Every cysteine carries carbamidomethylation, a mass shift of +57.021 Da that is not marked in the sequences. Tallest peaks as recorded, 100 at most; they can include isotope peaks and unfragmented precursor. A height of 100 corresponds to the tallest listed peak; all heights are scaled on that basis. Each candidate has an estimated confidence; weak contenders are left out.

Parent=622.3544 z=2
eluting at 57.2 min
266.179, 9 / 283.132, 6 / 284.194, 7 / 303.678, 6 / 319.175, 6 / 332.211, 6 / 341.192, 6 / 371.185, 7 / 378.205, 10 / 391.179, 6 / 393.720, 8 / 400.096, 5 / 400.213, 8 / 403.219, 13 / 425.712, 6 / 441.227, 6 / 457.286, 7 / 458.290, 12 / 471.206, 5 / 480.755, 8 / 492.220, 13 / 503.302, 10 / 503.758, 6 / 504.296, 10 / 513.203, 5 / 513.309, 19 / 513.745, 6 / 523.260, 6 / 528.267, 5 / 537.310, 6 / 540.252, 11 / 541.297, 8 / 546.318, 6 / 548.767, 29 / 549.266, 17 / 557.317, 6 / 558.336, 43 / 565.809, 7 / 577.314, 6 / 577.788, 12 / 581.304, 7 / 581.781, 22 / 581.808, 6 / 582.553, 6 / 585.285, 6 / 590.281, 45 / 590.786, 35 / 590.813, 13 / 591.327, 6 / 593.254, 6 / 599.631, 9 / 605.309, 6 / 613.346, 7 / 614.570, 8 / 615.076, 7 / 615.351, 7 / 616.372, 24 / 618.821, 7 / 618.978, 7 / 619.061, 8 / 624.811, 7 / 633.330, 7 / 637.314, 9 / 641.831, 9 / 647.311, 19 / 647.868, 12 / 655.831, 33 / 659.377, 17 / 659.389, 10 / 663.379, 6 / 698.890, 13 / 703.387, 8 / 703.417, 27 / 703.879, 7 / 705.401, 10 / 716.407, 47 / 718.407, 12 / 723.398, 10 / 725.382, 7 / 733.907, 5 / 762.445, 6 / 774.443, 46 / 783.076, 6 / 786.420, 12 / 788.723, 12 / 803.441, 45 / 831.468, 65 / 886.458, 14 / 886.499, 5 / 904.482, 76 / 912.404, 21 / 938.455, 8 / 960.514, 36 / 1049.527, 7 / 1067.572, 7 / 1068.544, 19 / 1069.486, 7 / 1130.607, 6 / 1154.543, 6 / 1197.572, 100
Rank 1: LGLEGASITAVGR
Match probability: 99%
Other possibilities: none found
Elemental formula: C53H94N16O18
Calculated mass: 1242.6932 Da
Stretches of unproven order: T9-R13
Annotated peaks: b3 (284.194), y10(2+) (480.755), y5 (503.302), y11(2+) (537.310), b6 (541.297), y12(2+) (565.809), parent-H2O(2+) (613.346), y6 (616.372), y7 (703.417), b8-H2O (723.398), y8 (774.443), y9 (831.468), y10 (960.514), y12 (1130.607)
Likely also present: KDSIHTDDLATIIYTSGTTGRPK/4 at m/z 623.32, with y4 (457.286), y5 (558.336), b5 (581.304), y6 (659.377), y7 (716.407), y9 (904.482), b8 (912.404), b11 (1197.572)

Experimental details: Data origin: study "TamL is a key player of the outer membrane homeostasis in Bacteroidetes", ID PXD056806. The sample originates from Flavobacterium johnsoniae. Experimental condition: medium: CYE medium. Cleaved with trypsin. Source instrument: timsTOF Pro.